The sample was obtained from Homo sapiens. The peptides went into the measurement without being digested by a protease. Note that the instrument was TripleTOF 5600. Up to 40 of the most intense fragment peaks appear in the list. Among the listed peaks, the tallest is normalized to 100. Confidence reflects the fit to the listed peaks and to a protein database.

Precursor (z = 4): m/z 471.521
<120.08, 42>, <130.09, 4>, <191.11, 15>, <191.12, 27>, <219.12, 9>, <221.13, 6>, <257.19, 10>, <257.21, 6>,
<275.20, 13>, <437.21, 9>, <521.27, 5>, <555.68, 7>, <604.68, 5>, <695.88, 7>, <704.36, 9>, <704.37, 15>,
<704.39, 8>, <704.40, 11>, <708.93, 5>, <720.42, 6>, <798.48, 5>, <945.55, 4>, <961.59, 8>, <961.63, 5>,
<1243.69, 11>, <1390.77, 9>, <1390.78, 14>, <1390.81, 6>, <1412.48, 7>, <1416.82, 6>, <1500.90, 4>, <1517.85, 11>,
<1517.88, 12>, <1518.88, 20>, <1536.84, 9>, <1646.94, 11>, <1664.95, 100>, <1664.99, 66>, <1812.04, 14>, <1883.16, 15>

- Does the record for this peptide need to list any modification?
  No.

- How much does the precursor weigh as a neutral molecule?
  (m/z − 1.00728) × 4 = 1882.055 Da.

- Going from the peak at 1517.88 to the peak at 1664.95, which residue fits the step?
  Here the gap is 147.07, a match for phenylalanine (F) with its residue mass of 147.07.

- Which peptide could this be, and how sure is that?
  AFFTLARDIKAKMDKK, probability 99%

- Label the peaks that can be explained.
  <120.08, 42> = imm F, <130.09, 4> = y1-17, <191.11, 15> = ?, <191.12, 27> = a2, <219.12, 9> = b2, <221.13, 6> = ?, <257.19, 10> = y2-18, <257.21, 6> = ?,
<275.20, 13> = y2, <437.21, 9> = ?, <521.27, 5> = y4, <555.68, 7> = ?, <604.68, 5> = y15^3, <695.88, 7> = ?, <704.36, 9> = ?, <704.37, 15> = ?,
<704.39, 8> = ?, <704.40, 11> = ?, <708.93, 5> = y12^2, <720.42, 6> = y6, <798.48, 5> = ?, <945.55, 4> = ?, <961.59, 8> = y8, <961.63, 5> = ?,
<1243.69, 11> = ?, <1390.77, 9> = ?, <1390.78, 14> = ?, <1390.81, 6> = ?, <1412.48, 7> = ?, <1416.82, 6> = y12, <1500.90, 4> = y13-17, <1517.85, 11> = ?,
<1517.88, 12> = y13, <1518.88, 20> = y13 isotope, <1536.84, 9> = ?, <1646.94, 11> = y14-18, <1664.95, 100> = y14, <1664.99, 66> = ?, <1812.04, 14> = y15, <1883.16, 15> = ?

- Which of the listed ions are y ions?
  y2, y4, y6, y8, y12, y13, y14 and y15.